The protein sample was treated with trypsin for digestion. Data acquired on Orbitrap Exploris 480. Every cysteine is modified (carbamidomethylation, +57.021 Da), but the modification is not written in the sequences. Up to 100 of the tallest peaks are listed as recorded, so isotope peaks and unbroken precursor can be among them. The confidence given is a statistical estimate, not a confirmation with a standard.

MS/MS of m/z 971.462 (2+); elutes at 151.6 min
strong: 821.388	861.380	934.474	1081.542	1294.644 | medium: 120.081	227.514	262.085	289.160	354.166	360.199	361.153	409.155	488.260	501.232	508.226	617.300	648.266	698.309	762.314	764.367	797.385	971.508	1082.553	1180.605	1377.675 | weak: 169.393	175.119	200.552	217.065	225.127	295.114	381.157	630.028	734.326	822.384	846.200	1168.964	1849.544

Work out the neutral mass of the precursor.
The m/z less the proton mass (1.00728), all multiplied by 2, is 1940.909 Da.

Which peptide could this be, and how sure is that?
[-17.0265]-QIEFM[+15.9949]NVFLGFEQANR, probability 0.99

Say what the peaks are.
120.081 (imm. F), 175.119 (y1), 225.127 (b2), 262.085 (internal M[+15.9949]N), 289.160 (y2), 354.166 (b3), 360.199 (y3), 361.153 (internal M[+15.9949]NV), 409.155 (internal FM[+15.9949]N), 488.260 (y4), 501.232 (b4), 508.226 (internal FM[+15.9949]NV), 617.300 (y5), 648.266 (b5), 698.309 (b6-CH4SO), 762.314 (b6), 764.367 (y6), 797.385 (b7-CH4SO), 821.388 (y7), 822.384 (y7 isotope), 861.380 (b7), 934.474 (y8), 1081.542 (y9), 1082.553 (y9 isotope), 1180.605 (y10), 1294.644 (y11)

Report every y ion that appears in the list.
y1, y2, y3, y4, y5, y6, y7, y8, y9, y10 and y11.